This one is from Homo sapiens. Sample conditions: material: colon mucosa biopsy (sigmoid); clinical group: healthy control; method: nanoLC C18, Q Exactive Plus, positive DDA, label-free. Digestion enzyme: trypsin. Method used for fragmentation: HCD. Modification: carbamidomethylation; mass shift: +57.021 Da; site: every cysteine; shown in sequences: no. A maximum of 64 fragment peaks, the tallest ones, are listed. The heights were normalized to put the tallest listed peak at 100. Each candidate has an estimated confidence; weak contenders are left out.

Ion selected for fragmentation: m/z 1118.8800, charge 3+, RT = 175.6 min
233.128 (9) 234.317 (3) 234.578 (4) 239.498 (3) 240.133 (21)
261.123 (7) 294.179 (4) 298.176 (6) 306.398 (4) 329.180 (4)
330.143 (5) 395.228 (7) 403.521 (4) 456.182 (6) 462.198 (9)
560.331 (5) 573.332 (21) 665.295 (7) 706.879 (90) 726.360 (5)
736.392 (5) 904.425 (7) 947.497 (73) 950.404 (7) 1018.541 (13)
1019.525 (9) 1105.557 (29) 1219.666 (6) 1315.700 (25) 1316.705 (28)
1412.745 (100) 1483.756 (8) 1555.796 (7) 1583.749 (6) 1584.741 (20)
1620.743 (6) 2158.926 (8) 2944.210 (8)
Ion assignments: 573.332 = y5 | 736.392 = y6 | 947.497 = y8 | 1018.541 = y9 | 1105.557 = y10 | 1315.700 = y12 | 1412.745 = y13 | 706.879 = y13^2 | 233.128 = PY-28 internal | 240.133 = PAA internal | 261.123 = PY internal | 298.176 = PLS internal | 395.228 = PPLS internal | 462.198 = PYSN internal | 665.295 = PYSGPY internal | 1316.705 = y12+i
Candidate: GPYSNPYSTPYSGPYPAAAPPLSAPNYPTISR isolated at M+1 [uncertain]
Precursor neutral mass: 3353.618 Da (M+1 peak)